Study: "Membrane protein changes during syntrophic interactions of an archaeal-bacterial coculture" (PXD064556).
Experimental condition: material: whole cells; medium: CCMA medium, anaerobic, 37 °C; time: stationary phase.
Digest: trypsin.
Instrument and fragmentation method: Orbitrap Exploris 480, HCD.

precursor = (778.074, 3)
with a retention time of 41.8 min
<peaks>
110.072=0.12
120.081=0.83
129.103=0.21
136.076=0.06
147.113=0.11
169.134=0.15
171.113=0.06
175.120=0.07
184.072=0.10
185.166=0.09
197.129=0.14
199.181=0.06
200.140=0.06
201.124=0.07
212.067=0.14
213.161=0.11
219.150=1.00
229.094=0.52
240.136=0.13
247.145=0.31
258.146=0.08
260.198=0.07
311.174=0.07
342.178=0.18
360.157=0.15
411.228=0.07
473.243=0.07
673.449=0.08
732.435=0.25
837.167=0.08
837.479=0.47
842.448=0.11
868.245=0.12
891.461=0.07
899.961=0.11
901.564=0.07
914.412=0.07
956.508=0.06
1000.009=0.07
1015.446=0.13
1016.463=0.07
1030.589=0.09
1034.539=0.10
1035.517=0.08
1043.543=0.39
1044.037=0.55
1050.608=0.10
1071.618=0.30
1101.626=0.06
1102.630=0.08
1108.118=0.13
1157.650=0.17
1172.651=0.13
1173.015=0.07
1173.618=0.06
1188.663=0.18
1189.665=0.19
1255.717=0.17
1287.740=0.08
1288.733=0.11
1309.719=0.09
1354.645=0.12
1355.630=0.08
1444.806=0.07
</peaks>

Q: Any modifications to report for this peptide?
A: Modifications to report: none.

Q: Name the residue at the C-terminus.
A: The residue is lysine (K).

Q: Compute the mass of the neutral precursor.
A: By the relation M = (m/z − 1.00728) × 3, M is 2331.200 Da.

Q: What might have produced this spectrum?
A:
  FVSSLDAMTAHTPEIPFDLIK 0.99

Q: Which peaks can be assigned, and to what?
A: 110.072 = Imm-H | 120.081 = Imm-F | 129.103 = y1-H2O | 147.113 = y1 | 219.150 = a2 | 247.145 = b2 | 260.198 = y2 | 360.157 = int(PFD) | 473.243 = int(IPFD) | 732.435 = y6 | 842.448 = y15++ | 899.961 = y16++ | 956.508 = y17++ | 1000.009 = y18++ | 1034.539 = y19-H2O++ | 1043.543 = y19++ | 1044.037 = y19++ iso1 | 1071.618 = y9 | 1172.651 = y10 | 1309.719 = y11
Another precursor seems to contribute: NNISGLPVVDSNNKVLGVVSAEDISKLIGR (4+, m/z 777.69): 175.120 = y1 | 229.094 = b2 | 342.178 = b3 | 1030.589 = y9 | 1101.626 = y10 | 1188.663 = y11 | 1287.740 = y12